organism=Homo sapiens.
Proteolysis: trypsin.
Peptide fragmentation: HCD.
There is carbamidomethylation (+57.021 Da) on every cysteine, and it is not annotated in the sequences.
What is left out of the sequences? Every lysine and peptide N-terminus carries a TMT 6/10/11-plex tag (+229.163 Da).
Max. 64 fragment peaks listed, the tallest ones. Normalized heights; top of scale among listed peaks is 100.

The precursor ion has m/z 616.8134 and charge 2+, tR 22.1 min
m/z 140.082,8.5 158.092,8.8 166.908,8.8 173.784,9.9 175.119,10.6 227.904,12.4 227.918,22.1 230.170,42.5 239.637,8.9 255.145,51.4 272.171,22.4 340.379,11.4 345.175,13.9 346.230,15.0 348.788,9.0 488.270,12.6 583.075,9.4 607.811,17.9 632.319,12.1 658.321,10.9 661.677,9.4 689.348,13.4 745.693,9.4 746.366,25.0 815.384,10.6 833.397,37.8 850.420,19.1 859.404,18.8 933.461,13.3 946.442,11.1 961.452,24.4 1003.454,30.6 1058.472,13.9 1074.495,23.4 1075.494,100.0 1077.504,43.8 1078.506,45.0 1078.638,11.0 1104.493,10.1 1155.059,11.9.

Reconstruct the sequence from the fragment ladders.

The precursor at m/z 616.8134 with charge 2+ has a neutral mass of 1231.612 Da.

Starting from water plus a proton (19.018), the y series reads from the C-terminus:
y1 175.119: +156.101 = R
y2 272.171: +97.052 = P
y? 658.321: +386.150 = a gap (residues unknown)
y? 859.404: +201.083 = tentatively N + S, order unknown
y? 946.442: +87.038 = S
Last y -> MH+ (whole peptide): 286.18 = G with the terminal +229.16

In the b series, reading runs from the N-terminus and begins at a proton (1.007):
b? 488.270: +487.263 = tentatively E + E, after taking off the terminal +229.16
b? 632.319: +144.049 = tentatively G + S, order unknown
b? 689.348: +57.029 = G
b? 746.366: +57.018 = G
b? 833.397: +87.031 = S
b? 961.452: +128.055 = Q
Interval from the last b ion to the full peptide (MH+ less H2O): 253.16 = tentatively P + R, order unknown

b 488.270 plus y 859.404 differs from the neutral mass plus two protons by 114.05 = tentatively N, or G + G
b 488.270 plus y 658.321 differs from the neutral mass plus two protons by 87.04 = S
b 632.319 plus y 658.321 differs from the neutral mass plus two protons by 57.01 = G

Reading, N- to C-terminus: GS[114.05 Da]SGGGSQPR (unresolved stretches are given as masses).

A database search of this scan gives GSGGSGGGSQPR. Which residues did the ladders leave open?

GG weighs 114.043, for the gap of 114.05.
The whole peptide comes to 1231.611 Da, against 1231.612 measured.

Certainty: near certain, 99%
Fragment matches: 158.092 y1-NH3, 175.119 y1, 230.170 intact tag, 255.145 y2-NH3, 272.171 y2, 346.230 a2, 488.270 b4, 607.811 parent-H2O++, 632.319 b6, 658.321 y7, 689.348 b7, 746.366 b8, 815.384 b9-H2O, 833.397 b9, 859.404 y10, 933.461 a10, 946.442 y11, 961.452 b10